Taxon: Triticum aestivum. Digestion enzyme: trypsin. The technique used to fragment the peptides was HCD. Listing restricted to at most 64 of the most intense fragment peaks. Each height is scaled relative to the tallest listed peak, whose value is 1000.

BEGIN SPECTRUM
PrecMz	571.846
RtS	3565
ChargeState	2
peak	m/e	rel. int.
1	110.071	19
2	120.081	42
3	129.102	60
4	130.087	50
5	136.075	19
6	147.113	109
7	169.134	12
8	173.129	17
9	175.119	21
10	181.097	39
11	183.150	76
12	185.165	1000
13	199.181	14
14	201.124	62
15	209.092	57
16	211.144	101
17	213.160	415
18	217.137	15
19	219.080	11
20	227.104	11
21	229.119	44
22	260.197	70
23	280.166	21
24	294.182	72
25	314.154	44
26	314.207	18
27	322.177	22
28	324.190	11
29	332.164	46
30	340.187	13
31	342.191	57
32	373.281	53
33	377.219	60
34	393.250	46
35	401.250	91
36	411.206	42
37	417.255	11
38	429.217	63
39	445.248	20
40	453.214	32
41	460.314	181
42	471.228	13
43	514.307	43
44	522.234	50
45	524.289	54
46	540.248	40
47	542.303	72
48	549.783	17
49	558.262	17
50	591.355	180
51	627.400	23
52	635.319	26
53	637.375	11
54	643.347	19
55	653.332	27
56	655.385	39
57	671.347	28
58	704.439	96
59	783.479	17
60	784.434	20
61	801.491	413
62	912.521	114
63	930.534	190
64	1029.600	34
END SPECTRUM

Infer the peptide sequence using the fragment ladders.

Converting the precursor at m/z 571.846 (2+) to neutral mass gives 1141.677 Da.

y series from the C-terminal end, starting value H2O + H+ (19.018):
y1 147.113: +128.095 = K
y2 260.197: +113.084 = L/I
y3 373.281: +113.084 = L/I
y4 460.314: +87.033 = S
y5 591.355: +131.041 = M
y6 704.439: +113.084 = L/I
y7 801.491: +97.052 = P
y8 930.534: +129.043 = E
y9 1029.600: +99.066 = V
Gap between the last y ion and the whole peptide (MH+): 113.08 = L/I

Assigned peptide LVEPLMSLLK, theoretical mass 1141.678 Da. The ladders do not distinguish L from I.

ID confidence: 99%
Peaks accounted for:
129.10 y1-H2O+
130.09 y1-NH3+
147.11 y1+
173.13 SL-CO internal
183.15 PL-CO internal
185.17 a2+
201.12 SL internal
209.09 EP-H2O internal
211.14 PL internal
213.16 b2+
219.08 MS internal
227.10 EP internal
229.12 VE internal
260.20 y2+
314.15 LMS-H2O internal
314.21 a3+
322.18 EPL-H2O internal
324.19 b3-H2O+
332.16 LMS internal
340.19 EPL internal
373.28 y3+
401.25 y7++
429.22 PLMS internal
445.25 LMSL internal
460.31 y4+
471.23 EPLM internal
542.30 PLMSL internal
591.36 y5+
655.39 PLMSLL internal
704.44 y6+
783.48 y7-H2O+
801.49 y7+
912.52 y8-H2O+
930.53 y8+
1029.60 y9+